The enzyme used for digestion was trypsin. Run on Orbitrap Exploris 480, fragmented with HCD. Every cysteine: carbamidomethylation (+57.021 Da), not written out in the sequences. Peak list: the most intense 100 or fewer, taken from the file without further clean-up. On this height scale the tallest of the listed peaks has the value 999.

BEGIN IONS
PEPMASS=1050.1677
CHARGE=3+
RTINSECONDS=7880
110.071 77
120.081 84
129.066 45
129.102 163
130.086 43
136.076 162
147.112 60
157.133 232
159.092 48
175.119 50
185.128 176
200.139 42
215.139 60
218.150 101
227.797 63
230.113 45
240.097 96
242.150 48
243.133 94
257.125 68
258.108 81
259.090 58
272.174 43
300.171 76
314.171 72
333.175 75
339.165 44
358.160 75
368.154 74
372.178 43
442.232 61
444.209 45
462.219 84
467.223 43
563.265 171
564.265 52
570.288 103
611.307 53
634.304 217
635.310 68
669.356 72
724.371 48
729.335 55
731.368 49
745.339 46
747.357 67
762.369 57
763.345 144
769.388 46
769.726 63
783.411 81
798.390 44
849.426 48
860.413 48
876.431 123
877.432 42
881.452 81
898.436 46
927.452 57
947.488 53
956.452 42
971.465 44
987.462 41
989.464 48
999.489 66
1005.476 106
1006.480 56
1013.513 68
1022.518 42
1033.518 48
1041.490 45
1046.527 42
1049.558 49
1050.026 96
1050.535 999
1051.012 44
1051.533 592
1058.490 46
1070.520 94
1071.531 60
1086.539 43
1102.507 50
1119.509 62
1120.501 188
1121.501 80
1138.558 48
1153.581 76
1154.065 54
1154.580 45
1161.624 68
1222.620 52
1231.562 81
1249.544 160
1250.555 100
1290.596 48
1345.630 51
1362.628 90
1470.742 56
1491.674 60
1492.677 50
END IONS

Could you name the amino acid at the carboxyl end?
K, that is, lysine.

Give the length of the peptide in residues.
Number of residues: 27.

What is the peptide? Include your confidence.
ALEQQVEEMKTQLEELEDELQ(deam)ATEDAK [98%]

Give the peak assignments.
a2 = 157.133; y6 = 634.304; y10 = 1120.501; b2 = 185.128; y5 = 563.265; y1-H2O = 129.102; y11 = 1249.544; y7 = 763.345; y8 = 876.431; y9 = 1005.476; b5 = 570.288; y2 = 218.150; y11 iso1 = 1250.555; EQ-H2O internal = 240.097; LE internal = 243.133; y12 = 1362.628; y4 = 462.219; EQ internal = 258.108; y21-H2O++ = 1231.562; y10 iso1 = 1121.501; VEE internal = 358.160; y3 = 333.175; b3 = 314.171; b6 = 669.356; y6 iso1 = 635.310; QQ internal = 257.125; b4 = 442.232; y13 = 1491.674; y1 = 147.112; LE-CO internal = 215.139; b8 = 927.452; y9 iso1 = 1006.480; y5 iso1 = 564.265; y23-NH3++ = 1345.630; y13 iso1 = 1492.677; QL internal = 242.150; y7-H2O = 745.339; b9 = 1058.490; TQ internal = 230.113; y4-H2O = 444.209; b7 = 798.390; LEE internal = 372.178; y1-NH3 = 130.086; y8 iso1 = 877.432; y2-H2O = 200.139; y9-H2O = 987.462

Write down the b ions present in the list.
b2, b3, b4, b5, b6, b7, b8 and b9.